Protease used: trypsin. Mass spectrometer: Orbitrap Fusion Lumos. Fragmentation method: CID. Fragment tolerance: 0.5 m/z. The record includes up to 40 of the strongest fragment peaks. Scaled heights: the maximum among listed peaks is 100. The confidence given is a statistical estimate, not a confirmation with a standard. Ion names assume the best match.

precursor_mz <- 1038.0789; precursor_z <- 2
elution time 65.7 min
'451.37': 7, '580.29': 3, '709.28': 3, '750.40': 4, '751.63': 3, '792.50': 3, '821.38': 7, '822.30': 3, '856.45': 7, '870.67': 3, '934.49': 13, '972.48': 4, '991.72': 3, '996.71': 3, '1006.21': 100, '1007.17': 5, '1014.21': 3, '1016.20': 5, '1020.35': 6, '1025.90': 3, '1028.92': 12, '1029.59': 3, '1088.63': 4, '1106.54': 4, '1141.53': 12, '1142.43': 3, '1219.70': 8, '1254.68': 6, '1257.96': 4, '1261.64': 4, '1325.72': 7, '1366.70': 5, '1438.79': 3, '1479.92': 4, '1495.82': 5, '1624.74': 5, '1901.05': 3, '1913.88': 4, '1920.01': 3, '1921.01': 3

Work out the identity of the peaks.
451.37 y1 +K[+304.2071], 580.29 y2 +E, 709.28 y3 +E, 856.45 y4 +M[+15.9949], 1141.53 y7 +TAL, 1254.68 y8 +I, 1325.72 y9 +A, 1438.79 y10 +I, 750.40 b5, 821.38 b6 +A, 934.49 b7 +I, 1106.54 b9 +TA, 1219.70 b10 +L, 1366.70 b11 +M[+15.9949], 1495.82 b12 +E, 1624.74 b13 +E, 1088.63 b9-H2O, 1028.92 prec-H2O²⁺, 822.30 b6+i, 1142.43 y7+i

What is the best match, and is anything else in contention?
[+304.2071]-GTSSIAITALM[+15.9949]EEK[+304.2071] (confidence 99%)

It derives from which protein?
E3 ubiquitin-protein ligase RBBP6 (RBBP6, Q7Z6E9), residues 449 to 462.